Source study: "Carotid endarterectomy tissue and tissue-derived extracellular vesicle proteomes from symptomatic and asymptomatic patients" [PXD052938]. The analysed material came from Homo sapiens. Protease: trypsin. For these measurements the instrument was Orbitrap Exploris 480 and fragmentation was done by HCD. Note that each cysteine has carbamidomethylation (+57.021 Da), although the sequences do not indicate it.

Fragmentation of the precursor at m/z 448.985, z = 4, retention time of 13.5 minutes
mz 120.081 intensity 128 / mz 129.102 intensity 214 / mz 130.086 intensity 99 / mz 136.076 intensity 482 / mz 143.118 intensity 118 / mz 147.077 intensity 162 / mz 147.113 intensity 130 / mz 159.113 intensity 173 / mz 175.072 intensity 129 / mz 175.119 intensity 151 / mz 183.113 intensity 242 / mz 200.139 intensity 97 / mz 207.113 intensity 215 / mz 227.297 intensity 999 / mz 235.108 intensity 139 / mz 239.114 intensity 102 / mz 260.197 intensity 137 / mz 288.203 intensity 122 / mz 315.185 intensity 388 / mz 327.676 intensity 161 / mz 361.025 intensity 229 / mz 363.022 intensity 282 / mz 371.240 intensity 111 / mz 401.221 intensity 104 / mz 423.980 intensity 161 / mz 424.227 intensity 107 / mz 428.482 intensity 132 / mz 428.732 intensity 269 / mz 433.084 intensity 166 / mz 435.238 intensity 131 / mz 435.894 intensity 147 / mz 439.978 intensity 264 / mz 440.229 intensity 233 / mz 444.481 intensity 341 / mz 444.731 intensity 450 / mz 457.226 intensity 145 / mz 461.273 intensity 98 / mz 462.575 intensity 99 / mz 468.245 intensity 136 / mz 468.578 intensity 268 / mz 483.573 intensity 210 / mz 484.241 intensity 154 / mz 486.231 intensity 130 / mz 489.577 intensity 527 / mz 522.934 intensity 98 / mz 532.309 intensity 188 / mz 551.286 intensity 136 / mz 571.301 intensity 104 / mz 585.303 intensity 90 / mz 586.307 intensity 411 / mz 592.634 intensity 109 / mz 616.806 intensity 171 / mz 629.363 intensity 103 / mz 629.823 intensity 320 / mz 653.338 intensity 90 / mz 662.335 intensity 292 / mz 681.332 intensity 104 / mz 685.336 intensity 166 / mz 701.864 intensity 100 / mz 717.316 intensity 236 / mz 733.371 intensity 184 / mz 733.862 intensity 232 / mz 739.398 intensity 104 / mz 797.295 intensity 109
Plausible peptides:
1) QVVPHERQPGTEM[Oxidation]LR	90%
Elemental formula: C75H125N25O24S
Calculated monoisotopic mass: 1791.9050 Da
Intensity explained: 22%
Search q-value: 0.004
Organism: Homo sapiens
Order taken from the database: Q1-V3, E6-E12
Peaks accounted for: 175.119 -> y1, 288.203 -> y2, 435.238 -> y3, 616.806 -> y10 2+, 685.336 -> y11 2+, 457.226 -> y11 3+, 733.862 -> y12 2+, 489.577 -> y12 3+, 371.240 -> y3-CH4SO, 653.338 -> y11-CH4SO 2+, 701.864 -> y12-CH4SO 2+, 200.139 -> a2, 444.481 -> p-H2O 4+, 444.731 -> p-NH3 4+